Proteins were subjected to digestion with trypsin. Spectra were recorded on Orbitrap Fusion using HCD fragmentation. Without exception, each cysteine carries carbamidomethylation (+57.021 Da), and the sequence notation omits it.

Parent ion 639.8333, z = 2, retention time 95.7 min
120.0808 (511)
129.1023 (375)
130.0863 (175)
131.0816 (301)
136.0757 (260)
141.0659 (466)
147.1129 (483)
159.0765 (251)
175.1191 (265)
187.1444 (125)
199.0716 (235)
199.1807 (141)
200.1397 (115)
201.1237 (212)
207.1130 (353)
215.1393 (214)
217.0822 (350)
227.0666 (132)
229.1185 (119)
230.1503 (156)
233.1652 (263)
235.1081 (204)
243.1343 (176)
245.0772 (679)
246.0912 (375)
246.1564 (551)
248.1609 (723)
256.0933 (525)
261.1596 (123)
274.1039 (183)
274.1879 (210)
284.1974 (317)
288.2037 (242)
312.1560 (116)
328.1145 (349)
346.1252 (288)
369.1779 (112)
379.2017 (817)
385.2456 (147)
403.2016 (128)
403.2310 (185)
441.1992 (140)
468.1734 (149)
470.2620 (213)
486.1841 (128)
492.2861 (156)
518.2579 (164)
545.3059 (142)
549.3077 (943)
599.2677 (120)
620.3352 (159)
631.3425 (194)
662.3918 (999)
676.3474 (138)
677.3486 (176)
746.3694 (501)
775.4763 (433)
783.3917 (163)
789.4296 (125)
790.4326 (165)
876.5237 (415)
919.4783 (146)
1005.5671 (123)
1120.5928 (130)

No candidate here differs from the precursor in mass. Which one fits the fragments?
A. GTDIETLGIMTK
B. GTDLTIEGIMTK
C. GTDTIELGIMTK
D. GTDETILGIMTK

Answer: D

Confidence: very high, 99%
Fragment annotation: 129.1023 = y1-H2O; 130.0863 = y1-NH3; 131.0816 = a2; 141.0659 = b2-H2O; 147.1129 = y1; 159.0765 = b2; 187.1444 = int(TI-CO); 199.0716 = int(TD-H2O); 215.1393 = int(TI); 217.0822 = int(TD); 227.0666 = int(DE-H2O); 230.1503 = y2-H2O; 245.0772 = int(DE); 248.1609 = y2; 256.0933 = b3-H2O; 274.1039 = b3; 284.1974 = int(ILG); 328.1145 = int(TDE-H2O); 346.1252 = int(TDE); 379.2017 = y3; 385.2456 = int(TILG); 403.2016 = int(GIMT); 486.1841 = b5-H2O; 492.2861 = y4; 549.3077 = y5; 599.2677 = b6-H2O; 662.3918 = y6; 775.4763 = y7; 876.5237 = y8; 1005.5671 = y9; 1120.5928 = y10